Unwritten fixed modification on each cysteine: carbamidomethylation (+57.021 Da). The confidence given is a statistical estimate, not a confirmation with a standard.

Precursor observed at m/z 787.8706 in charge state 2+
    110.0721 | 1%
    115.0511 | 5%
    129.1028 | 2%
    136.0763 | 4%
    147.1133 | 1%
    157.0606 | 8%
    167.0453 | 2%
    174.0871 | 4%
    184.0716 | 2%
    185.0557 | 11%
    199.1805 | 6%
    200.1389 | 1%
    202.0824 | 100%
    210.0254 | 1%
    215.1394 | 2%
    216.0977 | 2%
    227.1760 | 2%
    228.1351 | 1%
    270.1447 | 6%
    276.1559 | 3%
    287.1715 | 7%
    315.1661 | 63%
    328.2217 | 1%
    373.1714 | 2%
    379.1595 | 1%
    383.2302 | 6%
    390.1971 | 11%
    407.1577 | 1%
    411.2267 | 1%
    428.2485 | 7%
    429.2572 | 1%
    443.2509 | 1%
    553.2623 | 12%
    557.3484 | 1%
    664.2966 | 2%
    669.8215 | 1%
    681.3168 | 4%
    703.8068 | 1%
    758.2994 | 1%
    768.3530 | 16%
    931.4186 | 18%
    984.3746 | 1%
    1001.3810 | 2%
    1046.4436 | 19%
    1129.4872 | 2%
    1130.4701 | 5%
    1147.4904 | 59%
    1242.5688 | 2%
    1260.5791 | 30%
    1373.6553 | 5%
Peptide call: SNIITDYSQYNEK (firm, 99%)
PTMs: none; Mass error: +0.4 ppm; Matched intensity: 92%; Bond coverage: 11 of 12; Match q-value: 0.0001; Order not shown by the fragments: S1-N2
Annotated peaks:
202.0824	b2+
315.1661	b3+
1147.4904	y9+
1260.5791	y10+
1046.4436	y8+
931.4186	y7+
768.3530	y6+
553.2623	y4+
185.0557	b2-NH3+
390.1971	y3+
428.2485	b4+
287.1715	a3+
199.1805	internal II-CO
1373.6553	y11+
1130.4701	y9-NH3+
136.0763	Imm-Y
681.3168	y5+
174.0871	a2+
276.1559	y2+
373.1714	y3-NH3+
664.2966	y5-NH3+
129.1028	y1-H2O+
1242.5688	y10-H2O+
215.1394	internal IT
184.0716	b2-H2O+
227.1760	internal II
1129.4872	y9-H2O+
216.0977	internal SQ
411.2267	b4-NH3+
407.1577	internal YNE
147.1133	y1+
200.1389	internal NI-CO
328.2217	internal IIT
228.1351	internal NI
443.2509	internal IITD
379.1595	internal YSQ

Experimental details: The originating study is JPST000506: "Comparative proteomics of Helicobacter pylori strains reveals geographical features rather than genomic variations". Conditions of this sample: organism: Helicobacter pylori. Enzyme: trypsin.